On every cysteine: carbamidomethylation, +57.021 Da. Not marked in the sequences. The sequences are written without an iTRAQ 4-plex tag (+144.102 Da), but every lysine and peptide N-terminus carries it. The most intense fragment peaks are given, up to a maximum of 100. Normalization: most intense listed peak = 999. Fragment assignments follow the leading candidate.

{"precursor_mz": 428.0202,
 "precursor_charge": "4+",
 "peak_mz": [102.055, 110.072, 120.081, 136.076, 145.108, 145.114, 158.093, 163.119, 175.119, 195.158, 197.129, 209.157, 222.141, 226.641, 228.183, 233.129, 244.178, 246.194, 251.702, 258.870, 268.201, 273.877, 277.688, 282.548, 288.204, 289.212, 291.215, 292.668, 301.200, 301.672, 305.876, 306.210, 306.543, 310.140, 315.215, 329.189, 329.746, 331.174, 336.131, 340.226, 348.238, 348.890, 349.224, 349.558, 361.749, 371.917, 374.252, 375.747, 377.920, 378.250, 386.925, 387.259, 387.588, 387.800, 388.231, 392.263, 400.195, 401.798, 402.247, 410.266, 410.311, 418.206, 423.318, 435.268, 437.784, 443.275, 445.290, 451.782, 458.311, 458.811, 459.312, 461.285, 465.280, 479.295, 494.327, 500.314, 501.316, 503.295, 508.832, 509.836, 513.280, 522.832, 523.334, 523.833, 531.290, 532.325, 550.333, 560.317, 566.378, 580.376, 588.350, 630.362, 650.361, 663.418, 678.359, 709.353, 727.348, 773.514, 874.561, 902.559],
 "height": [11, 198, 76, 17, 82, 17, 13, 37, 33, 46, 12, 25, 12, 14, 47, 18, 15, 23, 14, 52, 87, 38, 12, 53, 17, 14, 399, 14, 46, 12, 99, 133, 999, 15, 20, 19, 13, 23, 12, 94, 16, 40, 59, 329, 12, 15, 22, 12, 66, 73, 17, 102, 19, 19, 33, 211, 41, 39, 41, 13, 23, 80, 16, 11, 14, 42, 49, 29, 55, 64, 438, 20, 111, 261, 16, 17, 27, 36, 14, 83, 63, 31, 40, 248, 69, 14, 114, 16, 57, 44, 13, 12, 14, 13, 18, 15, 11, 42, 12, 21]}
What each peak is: 102.055 (imm E) | 145.108 (whole tag) | 209.157 (b1++) | 268.201 (b3+++) | 291.215 (y1) | 306.543 (b4+++) | 349.558 (b5+++) | 374.252 (y2-H2O) | 388.231 (int(KD)) | 392.263 (y2) | 401.798 (b3++) | 459.312 (b4++) | 461.285 (y3-H2O) | 479.295 (y3) | 501.316 (int(LKD)) | 523.833 (b5++) | 532.325 (y4-H2O) | 550.333 (y4) | 580.376 (b6++) | 630.362 (int(LKDE)) | 663.418 (y5)
Possible peptides:
  KLKDELASTK (99%)
Mods: only the fixed ones
Theoretical neutral mass: 1708.0582 Da
Precursor error: -3.8 ppm
Explained intensity: 54%
Source protein: B-cell receptor-associated protein 31 (Bcap31, Q61335)
Stretches of unproven order: L2-K3

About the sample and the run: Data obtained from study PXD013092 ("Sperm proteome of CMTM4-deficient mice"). The biological source of the sample is Mus musculus. The proteins underwent trypsin digestion. The data come from Q Exactive.